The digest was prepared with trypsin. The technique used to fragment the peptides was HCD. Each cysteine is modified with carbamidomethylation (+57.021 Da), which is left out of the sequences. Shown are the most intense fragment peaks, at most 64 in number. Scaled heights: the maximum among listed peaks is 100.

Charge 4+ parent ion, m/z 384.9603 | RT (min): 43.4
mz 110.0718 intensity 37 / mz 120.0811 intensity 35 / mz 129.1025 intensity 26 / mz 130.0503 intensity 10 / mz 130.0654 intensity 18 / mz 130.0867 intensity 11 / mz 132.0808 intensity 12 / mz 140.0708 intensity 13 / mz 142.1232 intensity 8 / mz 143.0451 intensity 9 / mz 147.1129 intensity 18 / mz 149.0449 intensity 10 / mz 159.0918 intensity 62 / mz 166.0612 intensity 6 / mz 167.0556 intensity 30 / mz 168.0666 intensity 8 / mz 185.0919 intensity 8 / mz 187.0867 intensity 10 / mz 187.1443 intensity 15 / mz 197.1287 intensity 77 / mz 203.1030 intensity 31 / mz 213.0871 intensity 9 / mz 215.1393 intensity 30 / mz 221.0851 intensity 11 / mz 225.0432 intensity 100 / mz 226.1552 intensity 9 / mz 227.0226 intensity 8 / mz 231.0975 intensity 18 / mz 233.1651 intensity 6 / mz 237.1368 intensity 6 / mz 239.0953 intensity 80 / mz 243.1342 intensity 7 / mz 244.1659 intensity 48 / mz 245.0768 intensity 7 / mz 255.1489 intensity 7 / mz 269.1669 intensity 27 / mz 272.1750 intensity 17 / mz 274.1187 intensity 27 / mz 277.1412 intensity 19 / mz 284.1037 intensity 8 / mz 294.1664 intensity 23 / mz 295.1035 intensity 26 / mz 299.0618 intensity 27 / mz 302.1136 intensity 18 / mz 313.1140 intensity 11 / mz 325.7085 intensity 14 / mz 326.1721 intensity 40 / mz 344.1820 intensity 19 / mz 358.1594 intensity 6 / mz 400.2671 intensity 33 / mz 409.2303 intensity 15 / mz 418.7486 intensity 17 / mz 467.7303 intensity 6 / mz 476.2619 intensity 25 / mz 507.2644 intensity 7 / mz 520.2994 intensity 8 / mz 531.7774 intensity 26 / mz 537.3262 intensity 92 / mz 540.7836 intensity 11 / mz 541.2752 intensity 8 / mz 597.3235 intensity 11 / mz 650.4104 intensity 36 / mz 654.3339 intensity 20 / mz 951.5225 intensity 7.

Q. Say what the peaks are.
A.
  147.1129 y1 +K
  244.1659 y2 +P
  400.2671 y3 +R
  537.3262 y4 +H
  269.1669 y4++
  650.4104 y5 +I
  325.7085 y5++
  418.7486 y6++ +W
  951.5225 y7 +D
  476.2619 y7++
  540.7836 y8++ +E
  597.3235 y9++ +L
  215.1393 b2 +IT
  344.1820 b3 +E
  129.1025 y1-H2O
  130.0867 y1-NH3
  226.1552 y2-H2O
  520.2994 y4-NH3
  531.7774 y8-H2O++
  197.1287 b2-H2O
  326.1721 b3-H2O
  187.1443 a2
  203.1030 int TE-CO
  213.0871 int TE-H2O
  231.0975 int TE
  243.1342 int EL
  245.0768 int ED
  274.1187 int DW-CO
  294.1664 int HR
  302.1136 int DW
  358.1594 int LED
  110.0718 imm H
  159.0918 imm W

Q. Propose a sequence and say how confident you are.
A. ITELEDWIHRPK
Assignment confidence: very strong, 99%

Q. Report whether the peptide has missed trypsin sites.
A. No, none.

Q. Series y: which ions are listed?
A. y1, y2, y3, y4, y5, y6, y7, y8 and y9.

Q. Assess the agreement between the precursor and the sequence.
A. That is an error of +1.6 ppm, since the calculated m/z is 384.9597.

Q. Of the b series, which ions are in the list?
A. b2 and b3.